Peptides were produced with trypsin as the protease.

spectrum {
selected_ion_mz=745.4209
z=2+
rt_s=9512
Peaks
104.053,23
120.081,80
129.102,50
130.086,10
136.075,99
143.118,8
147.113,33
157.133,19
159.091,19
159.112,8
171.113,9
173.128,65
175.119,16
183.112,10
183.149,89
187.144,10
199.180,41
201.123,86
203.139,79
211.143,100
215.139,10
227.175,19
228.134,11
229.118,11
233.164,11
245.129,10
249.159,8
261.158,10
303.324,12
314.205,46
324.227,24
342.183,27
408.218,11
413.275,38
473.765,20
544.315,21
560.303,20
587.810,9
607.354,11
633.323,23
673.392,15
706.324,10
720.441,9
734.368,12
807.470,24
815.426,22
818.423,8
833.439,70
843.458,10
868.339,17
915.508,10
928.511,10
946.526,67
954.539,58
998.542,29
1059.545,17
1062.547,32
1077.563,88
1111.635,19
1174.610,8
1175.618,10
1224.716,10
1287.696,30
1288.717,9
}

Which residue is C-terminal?
It is alanine (A).

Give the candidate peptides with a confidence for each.
DKEFITVIMPIIA [almost certain]

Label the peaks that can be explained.
mz,ion
1077.563,b9
120.081,immonium F
203.139,y2
833.439,b7
946.526,b8
314.205,ITV internal
413.275,y4
1287.696,b11
342.183,IMP internal
324.227,PII internal
104.053,immonium M
633.323,b5
815.426,b7-H2O
544.315,y5
473.765,b8^2
1059.545,b9-H2O
734.368,b6
408.218,b7-H2O^2
928.511,b8-H2O
1175.618,b10+i
587.810,b10^2
1174.610,b10

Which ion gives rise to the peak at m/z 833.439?
The annotation at m/z 833.439 is b7, which stands for the first 7 residues (DKEFITV), charge 1+.

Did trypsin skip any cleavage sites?
1, namely after K2.

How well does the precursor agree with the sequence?
The theoretical m/z is 745.4204, which gives an error of +0.7 ppm.

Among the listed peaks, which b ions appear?
b5, b6, b7, b8, b9, b10 and b11.